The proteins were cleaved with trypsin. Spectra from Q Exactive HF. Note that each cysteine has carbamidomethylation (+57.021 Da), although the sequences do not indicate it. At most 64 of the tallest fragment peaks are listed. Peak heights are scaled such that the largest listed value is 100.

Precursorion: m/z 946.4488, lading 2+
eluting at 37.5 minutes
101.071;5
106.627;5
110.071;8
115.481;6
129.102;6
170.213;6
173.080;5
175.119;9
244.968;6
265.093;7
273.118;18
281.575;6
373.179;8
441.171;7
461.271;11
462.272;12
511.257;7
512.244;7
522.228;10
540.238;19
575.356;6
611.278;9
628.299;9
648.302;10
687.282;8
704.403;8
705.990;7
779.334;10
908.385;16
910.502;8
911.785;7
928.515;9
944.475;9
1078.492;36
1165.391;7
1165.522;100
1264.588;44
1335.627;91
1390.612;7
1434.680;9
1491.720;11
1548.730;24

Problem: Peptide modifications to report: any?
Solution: No modification to report.

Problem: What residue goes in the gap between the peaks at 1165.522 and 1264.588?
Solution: A residue mass of 99.068, that of valine (V), matches the observed gap of 99.066.

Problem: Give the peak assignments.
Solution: 101.071: imm Q, 175.119: y(1), 273.118: b(3), 441.171: b(6)-NH3, 540.238: b(7)-NH3, 611.278: b(8)-NH3, 628.299: b(8), 648.302: y(6), 779.334: y(7), 908.385: y(8), 1078.492: y(10), 1165.522: y(11), 1264.588: y(12), 1335.627: y(13), 1434.680: y(14), 1491.720: y(15), 1548.730: y(16)

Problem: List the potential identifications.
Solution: ASNAGGVAVSGLEMSQNSGR
Reliability: high
Lower-ranked matches: -

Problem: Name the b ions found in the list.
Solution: b3 and b8.